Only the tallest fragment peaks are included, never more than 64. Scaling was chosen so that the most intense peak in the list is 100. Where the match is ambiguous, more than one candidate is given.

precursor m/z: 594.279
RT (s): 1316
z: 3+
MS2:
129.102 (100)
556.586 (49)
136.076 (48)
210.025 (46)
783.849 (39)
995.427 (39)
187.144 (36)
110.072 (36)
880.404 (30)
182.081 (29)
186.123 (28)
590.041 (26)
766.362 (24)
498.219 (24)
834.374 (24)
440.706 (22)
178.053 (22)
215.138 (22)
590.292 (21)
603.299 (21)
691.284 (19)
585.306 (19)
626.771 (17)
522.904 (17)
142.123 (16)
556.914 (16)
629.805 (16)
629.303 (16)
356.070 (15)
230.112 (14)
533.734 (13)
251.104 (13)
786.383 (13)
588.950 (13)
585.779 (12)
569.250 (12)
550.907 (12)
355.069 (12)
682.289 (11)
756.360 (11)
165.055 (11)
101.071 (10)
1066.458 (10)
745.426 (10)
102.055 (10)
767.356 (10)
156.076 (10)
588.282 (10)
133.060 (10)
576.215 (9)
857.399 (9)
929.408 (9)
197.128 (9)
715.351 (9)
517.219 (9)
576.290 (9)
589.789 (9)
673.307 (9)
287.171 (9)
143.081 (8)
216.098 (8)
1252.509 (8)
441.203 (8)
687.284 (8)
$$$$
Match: ITGKEDAAN[Deamidated]NYARGHY 98%
PTMs: deamidation on N9
Elemental formula: C76H113N23O27
Calculated mass: 1779.8176 Da
Matched intensity: 52%
Bonds covered: 11 of 15
Neutral mass: 1779.815 Da
Order not fixed by the main ion series: G3-K4, A12-H15
Fragment annotation: 182.081 -> y1, 603.299 -> y5, 766.362 -> y6, 880.404 -> y7, 440.706 -> y7 2+, 995.427 -> y8, 498.219 -> y8 2+, 1066.458 -> y9, 533.734 -> y9 2+, 569.250 -> y10 2+, 626.771 -> y11 2+, 691.284 -> y12 2+, 783.849 -> y14 2+, 522.904 -> y14 3+, 834.374 -> y15 2+, 556.586 -> y15 3+, 215.138 -> b2, 715.351 -> b7, 682.289 -> y12-H2O 2+, 197.128 -> b2-H2O, 187.144 -> a2, 588.282 -> parent-H2O 3+, 143.081 -> internal-AA, 186.123 -> internal-GK, 287.171 -> internal-TGK, 102.055 -> E immonium, 110.072 -> H immonium, 136.076 -> Y immonium

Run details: Taxon: Homo sapiens. The sample: material: prefrontal cortex, sarkosyl-insoluble filament extract; clinical group: FTLD-TDP type C; extract: sarkosyl-insoluble, chymotrypsin digest; fraction: 1. Cleavage enzyme: chymotrypsin. Acquisition: HCD on Q Exactive Plus.